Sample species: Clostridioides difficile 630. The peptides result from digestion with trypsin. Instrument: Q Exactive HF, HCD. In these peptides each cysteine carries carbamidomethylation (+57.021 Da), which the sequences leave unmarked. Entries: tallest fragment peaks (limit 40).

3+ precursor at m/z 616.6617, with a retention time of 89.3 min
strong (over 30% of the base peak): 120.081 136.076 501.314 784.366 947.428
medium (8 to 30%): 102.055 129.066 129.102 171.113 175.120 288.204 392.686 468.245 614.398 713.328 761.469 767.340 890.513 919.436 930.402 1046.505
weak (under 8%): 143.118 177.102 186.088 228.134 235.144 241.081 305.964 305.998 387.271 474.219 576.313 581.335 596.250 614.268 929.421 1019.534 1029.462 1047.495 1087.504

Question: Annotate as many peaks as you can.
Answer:
* 102.055 = a1+
* 120.081 = immonium F
* 175.120 = y1+
* 288.204 = y2+
* 387.271 = y3+
* 468.245 = b4-H2O+
* 501.314 = y4+
* 581.335 = b5-H2O+
* 614.398 = y5+
* 761.469 = y6+
* 890.513 = y7+
* 1019.534 = y8+
* 1087.504 = b9+

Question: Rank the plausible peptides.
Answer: ELKDITEEEFLNVIR
Confidence: almost certain
Other possibilities: nothing close